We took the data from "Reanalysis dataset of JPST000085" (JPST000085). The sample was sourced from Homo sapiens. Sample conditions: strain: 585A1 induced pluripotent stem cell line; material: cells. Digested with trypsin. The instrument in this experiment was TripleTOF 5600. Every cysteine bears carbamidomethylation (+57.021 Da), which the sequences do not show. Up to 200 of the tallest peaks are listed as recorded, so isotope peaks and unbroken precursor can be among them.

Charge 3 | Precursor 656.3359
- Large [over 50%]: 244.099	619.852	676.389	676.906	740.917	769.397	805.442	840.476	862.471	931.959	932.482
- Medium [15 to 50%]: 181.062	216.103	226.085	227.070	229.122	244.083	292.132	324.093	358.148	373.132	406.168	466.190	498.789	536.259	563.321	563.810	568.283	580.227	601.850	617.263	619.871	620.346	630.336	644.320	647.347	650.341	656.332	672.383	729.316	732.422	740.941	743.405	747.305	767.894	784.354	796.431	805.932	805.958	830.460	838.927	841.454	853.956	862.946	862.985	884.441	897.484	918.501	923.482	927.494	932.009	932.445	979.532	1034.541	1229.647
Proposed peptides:
#1 NENEEILERPAQLANAR - 99%
PTMs: none
Molecular formula: C81H135N27O30
Theoretical neutral mass: 1965.9868 Da
Intensity explained: 42%
From protein: LIM domain and actin-binding protein 1 (LIMA1, Q9UHB6)
Protein positions: 469-485
Species: Homo sapiens
Neutral mass: 1965.986 Da
Residues whose order the peaks leave open: N1-E2, Q12-R17
Ions assigned:
216.103: a2
226.085: b2-H2O
227.070: b2-NH3
244.099: b2
498.789: y9(2+)
563.321: y10(2+)
619.852: y11(2+)
650.341: precursor-H2O(3+)
672.383: y6
676.389: y12(2+)
729.316: b6
740.917: y13(2+)
743.405: y7
796.431: y14-H2O(2+)
805.442: y14(2+)
840.476: y8
853.956: y15-NH3(2+)
862.471: y15(2+)
979.532: y9-NH3